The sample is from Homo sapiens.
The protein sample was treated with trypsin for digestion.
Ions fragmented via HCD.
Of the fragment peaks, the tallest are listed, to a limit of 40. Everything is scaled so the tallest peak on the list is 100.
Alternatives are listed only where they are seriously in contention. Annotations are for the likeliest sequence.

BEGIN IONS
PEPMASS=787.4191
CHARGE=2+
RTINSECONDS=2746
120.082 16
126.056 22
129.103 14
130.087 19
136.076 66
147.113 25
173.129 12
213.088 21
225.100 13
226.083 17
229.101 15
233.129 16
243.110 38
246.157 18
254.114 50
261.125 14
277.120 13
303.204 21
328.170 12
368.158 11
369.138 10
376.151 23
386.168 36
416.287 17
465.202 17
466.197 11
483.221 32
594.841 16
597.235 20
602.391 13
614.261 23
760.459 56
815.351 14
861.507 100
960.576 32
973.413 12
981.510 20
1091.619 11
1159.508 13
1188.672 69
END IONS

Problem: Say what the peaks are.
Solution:
* 129.103 = y1-18
* 130.087 = y1-17
* 147.113 = y1
* 229.101 = int. PM
* 243.110 = int. QN
* 254.114 = b2-18
* 303.204 = y3
* 328.170 = int. PMV
* 368.158 = b3-18
* 369.138 = b3-17
* 386.168 = b3
* 416.287 = y4
* 466.197 = b4-17
* 483.221 = b4
* 594.841 = y12(2+)
* 597.235 = b5-17
* 602.391 = y6
* 614.261 = b5
* 760.459 = y8
* 861.507 = y9
* 960.576 = y10
* 1091.619 = y11
* 1188.672 = y12

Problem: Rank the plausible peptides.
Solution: (ac)-TQNPMVTGTSVLGVK
Certainty: 99%

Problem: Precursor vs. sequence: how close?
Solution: We calculate m/z 787.4163, so the error is +3.5 ppm.